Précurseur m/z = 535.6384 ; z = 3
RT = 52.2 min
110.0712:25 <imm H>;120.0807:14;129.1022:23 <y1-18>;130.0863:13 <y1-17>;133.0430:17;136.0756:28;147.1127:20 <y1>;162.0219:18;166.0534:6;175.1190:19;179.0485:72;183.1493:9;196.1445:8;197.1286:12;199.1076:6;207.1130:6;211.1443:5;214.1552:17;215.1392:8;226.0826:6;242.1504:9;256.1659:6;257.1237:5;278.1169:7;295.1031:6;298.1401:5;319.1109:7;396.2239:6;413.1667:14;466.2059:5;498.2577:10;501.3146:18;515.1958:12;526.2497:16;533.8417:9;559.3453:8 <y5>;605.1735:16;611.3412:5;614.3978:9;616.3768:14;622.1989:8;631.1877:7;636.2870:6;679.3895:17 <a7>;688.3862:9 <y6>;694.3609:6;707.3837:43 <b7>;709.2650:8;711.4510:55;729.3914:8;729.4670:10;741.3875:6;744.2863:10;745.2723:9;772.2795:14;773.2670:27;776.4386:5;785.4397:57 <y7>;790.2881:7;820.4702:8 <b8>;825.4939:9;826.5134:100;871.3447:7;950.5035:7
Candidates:
#1 KLHEAGALPEADLIK (fairly confident)
Precursor error: +0.0 ppm
Share of listed intensity explained: 23%
Bonds covered: 5 of 14
Observed mass: 1603.893 Da
Termini: one end was not made by the enzyme
Order taken from the database: K1-A7, A11-I14

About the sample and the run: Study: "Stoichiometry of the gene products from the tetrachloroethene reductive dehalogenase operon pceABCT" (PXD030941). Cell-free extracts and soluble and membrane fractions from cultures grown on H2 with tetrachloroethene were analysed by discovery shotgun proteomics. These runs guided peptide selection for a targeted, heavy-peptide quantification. The sample was digested using trypsin. Spectra were acquired on Orbitrap Exploris 480.